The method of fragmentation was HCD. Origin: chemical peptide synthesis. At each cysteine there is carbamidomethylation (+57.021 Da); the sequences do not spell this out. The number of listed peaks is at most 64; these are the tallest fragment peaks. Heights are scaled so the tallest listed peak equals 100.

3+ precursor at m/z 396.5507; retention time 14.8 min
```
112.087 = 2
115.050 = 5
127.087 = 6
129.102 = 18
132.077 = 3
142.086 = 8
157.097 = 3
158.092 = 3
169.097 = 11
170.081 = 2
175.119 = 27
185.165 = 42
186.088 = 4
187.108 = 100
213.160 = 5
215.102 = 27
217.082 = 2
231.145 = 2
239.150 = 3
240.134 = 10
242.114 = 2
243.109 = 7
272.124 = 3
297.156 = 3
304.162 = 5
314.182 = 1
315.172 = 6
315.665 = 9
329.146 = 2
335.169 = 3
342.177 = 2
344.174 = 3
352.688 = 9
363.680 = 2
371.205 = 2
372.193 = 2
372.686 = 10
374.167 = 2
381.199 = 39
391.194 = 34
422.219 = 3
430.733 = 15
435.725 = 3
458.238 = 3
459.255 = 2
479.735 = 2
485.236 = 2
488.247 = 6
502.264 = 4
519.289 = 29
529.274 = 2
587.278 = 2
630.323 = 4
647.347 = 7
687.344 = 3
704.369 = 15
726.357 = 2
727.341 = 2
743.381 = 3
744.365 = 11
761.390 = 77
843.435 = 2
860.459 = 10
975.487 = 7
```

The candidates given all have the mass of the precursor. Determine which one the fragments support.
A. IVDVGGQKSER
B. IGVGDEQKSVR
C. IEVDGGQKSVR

A = IVDVGGQKSER. Series b and y, matched ions: 14 for A, 1 for B and 1 for C.

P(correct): 99%
Identified fragments: immonium R-NH3 = 112.09; internal-GG = 115.05; internal-VG-CO = 129.10; internal-VG = 157.10; y1-NH3 = 158.09; y1 = 175.12; a2 = 185.17; internal-GQ = 186.09; internal-VD-CO = 187.11; b2 = 213.16; internal-VD = 215.10; internal-SE = 217.08; internal-GGQ = 243.11; internal-DVG = 272.12; y2 = 304.16; internal-GQK = 314.18; y5-H2O^2 = 315.17; y5-NH3^2 = 315.67; internal-DVGG = 329.15; internal-VGGQ = 342.18; y6-NH3^2 = 344.17; y6^2 = 352.69; internal-GGQK = 371.21; y7-H2O^2 = 372.19; y7-NH3^2 = 372.69; y3-NH3 = 374.17; y7^2 = 381.20; y3 = 391.19; y8-NH3^2 = 422.22; y8^2 = 430.73; y9-NH3^2 = 479.74; y9^2 = 488.25; y4-NH3 = 502.26; y4 = 519.29; y5-NH3 = 630.32; y5 = 647.35; y6-NH3 = 687.34; y6 = 704.37; y7-H2O = 743.38; y7-NH3 = 744.37; y7 = 761.39; y8-NH3 = 843.44; y8 = 860.46; y9 = 975.49